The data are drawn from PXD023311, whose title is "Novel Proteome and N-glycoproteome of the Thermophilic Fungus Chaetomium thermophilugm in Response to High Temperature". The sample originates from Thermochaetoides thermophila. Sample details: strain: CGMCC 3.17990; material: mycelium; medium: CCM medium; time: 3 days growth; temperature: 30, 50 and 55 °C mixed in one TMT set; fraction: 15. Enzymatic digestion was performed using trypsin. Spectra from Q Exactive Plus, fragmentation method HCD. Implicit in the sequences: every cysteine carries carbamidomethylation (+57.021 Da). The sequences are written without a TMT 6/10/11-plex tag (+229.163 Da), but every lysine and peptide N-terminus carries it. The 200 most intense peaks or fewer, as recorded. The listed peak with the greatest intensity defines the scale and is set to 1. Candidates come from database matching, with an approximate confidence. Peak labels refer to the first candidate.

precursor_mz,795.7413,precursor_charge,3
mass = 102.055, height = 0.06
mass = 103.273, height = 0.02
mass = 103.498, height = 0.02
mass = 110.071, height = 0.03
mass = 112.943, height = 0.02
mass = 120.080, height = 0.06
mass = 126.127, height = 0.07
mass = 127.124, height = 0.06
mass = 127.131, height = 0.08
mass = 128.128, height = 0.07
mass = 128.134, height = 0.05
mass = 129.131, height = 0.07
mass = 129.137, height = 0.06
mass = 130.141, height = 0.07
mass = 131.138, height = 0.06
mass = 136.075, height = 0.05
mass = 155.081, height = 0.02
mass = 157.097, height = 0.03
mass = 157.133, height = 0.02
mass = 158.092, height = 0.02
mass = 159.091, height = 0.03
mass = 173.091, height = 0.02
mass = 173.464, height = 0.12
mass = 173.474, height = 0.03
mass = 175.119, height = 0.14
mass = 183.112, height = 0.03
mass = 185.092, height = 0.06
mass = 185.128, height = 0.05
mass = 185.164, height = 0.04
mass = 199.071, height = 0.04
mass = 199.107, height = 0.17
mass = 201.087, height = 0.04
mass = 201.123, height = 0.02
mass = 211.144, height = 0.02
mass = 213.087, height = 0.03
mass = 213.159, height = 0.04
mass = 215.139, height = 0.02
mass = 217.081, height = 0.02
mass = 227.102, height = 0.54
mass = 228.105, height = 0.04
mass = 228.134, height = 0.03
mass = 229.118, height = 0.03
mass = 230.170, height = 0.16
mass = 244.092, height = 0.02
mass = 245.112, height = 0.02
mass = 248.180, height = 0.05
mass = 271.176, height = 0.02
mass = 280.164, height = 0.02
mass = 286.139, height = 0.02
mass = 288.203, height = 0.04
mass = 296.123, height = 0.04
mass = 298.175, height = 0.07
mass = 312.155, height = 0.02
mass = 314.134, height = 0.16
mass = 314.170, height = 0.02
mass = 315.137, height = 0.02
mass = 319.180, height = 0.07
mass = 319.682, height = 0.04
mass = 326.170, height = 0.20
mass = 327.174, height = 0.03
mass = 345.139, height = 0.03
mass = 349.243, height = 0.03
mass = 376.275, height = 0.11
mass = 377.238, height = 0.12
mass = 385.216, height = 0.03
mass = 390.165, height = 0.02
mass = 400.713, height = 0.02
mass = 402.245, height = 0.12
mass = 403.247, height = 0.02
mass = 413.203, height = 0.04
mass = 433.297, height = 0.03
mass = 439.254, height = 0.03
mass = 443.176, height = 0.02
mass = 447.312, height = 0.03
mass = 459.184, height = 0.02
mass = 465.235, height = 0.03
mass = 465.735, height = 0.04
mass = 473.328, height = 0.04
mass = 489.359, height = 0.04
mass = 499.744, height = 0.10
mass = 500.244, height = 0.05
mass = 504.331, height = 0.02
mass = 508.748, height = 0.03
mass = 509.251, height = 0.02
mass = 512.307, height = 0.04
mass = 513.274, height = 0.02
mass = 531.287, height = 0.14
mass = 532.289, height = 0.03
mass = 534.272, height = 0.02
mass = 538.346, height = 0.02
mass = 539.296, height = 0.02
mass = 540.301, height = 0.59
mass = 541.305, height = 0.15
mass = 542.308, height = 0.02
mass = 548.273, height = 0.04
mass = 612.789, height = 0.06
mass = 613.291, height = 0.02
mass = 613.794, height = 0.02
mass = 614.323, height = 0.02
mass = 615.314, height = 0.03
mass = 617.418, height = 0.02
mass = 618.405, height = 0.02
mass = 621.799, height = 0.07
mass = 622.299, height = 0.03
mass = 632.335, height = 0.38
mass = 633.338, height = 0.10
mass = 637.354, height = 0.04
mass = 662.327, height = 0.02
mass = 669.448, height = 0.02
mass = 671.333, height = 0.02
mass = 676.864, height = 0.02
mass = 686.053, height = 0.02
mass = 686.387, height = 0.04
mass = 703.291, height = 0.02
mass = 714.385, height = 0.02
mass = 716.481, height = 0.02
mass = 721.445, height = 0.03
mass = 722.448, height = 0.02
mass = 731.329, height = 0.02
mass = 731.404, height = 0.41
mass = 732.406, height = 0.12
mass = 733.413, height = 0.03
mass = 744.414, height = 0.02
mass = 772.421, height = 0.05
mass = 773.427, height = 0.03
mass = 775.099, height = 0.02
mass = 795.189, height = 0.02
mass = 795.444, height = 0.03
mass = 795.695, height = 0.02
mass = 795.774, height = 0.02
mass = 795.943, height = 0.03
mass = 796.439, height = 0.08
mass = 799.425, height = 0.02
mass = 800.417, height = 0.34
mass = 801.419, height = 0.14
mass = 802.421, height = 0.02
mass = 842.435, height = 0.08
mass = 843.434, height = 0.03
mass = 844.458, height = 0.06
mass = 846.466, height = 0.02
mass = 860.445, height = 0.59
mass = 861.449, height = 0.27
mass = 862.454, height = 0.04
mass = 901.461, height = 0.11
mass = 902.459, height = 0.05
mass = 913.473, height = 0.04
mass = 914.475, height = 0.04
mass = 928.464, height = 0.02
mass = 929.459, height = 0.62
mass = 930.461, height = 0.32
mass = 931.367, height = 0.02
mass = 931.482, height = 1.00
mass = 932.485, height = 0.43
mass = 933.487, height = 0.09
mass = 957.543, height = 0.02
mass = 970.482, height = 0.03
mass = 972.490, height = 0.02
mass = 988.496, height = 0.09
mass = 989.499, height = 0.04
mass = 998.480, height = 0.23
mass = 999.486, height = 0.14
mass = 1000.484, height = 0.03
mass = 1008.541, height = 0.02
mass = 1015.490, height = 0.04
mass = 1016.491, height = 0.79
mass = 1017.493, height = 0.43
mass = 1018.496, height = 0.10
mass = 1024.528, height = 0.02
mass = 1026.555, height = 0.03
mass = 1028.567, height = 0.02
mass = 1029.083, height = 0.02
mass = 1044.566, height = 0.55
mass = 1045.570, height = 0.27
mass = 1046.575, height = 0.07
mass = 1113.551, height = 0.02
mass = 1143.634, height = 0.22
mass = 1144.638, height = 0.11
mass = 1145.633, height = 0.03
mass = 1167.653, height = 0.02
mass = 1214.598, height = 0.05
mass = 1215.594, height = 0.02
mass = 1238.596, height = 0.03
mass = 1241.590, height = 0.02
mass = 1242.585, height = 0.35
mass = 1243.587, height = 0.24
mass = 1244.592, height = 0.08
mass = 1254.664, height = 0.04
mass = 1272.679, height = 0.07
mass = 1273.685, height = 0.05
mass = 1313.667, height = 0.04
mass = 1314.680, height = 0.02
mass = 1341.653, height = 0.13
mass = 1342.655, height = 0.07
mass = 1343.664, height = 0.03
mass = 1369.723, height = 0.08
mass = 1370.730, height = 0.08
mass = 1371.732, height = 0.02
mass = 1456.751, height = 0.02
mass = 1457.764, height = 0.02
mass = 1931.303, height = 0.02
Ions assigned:
175.119,y1 +R
288.203,y2 +L
402.245,y3 +N
531.287,y4 +E
632.335,y5 +T
731.404,y6 +V
860.445,y7 +E
931.482,y8 +A
1044.566,y9 +L
1143.634,y10 +V
1272.679,y11 +E
1369.723,y12 +P
1456.751,y13 +S
377.238,b1 +F
540.301,b2 +Y
637.354,b3 +P
800.417,b4 +Y
929.459,b5 +E
1016.491,b6 +S
1113.551,b7 +P
1242.585,b8 +E
1341.653,b9 +V
158.092,y1-NH3
271.176,y2-NH3
385.216,y3-NH3
513.274,y4-H2O
614.323,y5-H2O
615.314,y5-NH3
842.435,y7-H2O
913.473,y8-H2O
1026.555,y9-H2O
1254.664,y11-H2O
998.480,b6-H2O
349.243,a1
512.307,a2
772.421,a4
901.461,a5
988.496,a6
1214.598,a8
1313.667,a9
157.097,int(SP-CO)
157.133,int(LA-CO)
173.091,int(AE-CO)
183.112,int(VT-H2O)
185.092,int(SP)
185.128,int(LA)
185.164,int(VL-CO)
199.071,int(ES-H2O)
199.107,int(PE-CO)
201.087,int(AE)
201.123,int(VT)
213.159,int(VL)
217.081,int(ES)
227.102,int(PE)
228.134,int(NL)
229.118,int(EV)
244.092,int(EN)
296.123,int(ESP-H2O)
314.134,int(ESP)
314.170,int(LAE)
326.170,int(PEV)
345.139,int(TEN)
390.165,int(PYE)
413.203,int(SPEV)
439.254,int(PEVL)
443.176,int(ESPE)
703.291,int(PYESPE)
102.055,immonium E
120.080,immonium F
136.075,immonium Y
230.170,intact tag
126.127,tag reporter
127.124,tag reporter
127.131,tag reporter
128.128,tag reporter
128.134,tag reporter
129.131,tag reporter
129.137,tag reporter
130.141,tag reporter
131.138,tag reporter
228.105,int(PE) 13C
315.137,int(ESP) 13C
327.174,int(PEV) 13C
403.247,y3 13C
532.289,y4 13C
541.305,b2 13C
542.308,b2 13C2
633.338,y5 13C
732.406,y6 13C
733.413,y6 13C2
773.427,a4 13C
801.419,b4 13C
802.421,b4 13C2
843.434,y7-H2O 13C
861.449,y7 13C
862.454,y7 13C2
902.459,a5 13C
914.475,y8-H2O 13C
930.461,b5 13C
932.485,y8 13C
933.487,y8 13C2
989.499,a6 13C
999.486,b6-H2O 13C
1000.484,b6-H2O 13C2
1017.493,b6 13C
1018.496,b6 13C2
1045.570,y9 13C
1046.575,y9 13C2
1144.638,y10 13C
1145.633,y10 13C2
1215.594,a8 13C
1243.587,b8 13C
1244.592,b8 13C2
1273.685,y11 13C
1314.680,a9 13C
1342.655,b9 13C
1343.664,b9 13C2
1370.730,y12 13C
1371.732,y12 13C2
1457.764,y13 13C
Sequence: FYPYESPEVLAEVTENLR
Reliability: 99%
Formula: C107[13C]4H166N23[15N]O34
Theoretical neutral mass: 2384.2103 Da
Source protein: von willebrand factor (VWF) type A domain-containing protein (CTHT_0026150, G0S6B4)
Organism: Chaetomium thermophilum
Neutral mass: 2384.202 Da
Order taken from the database: none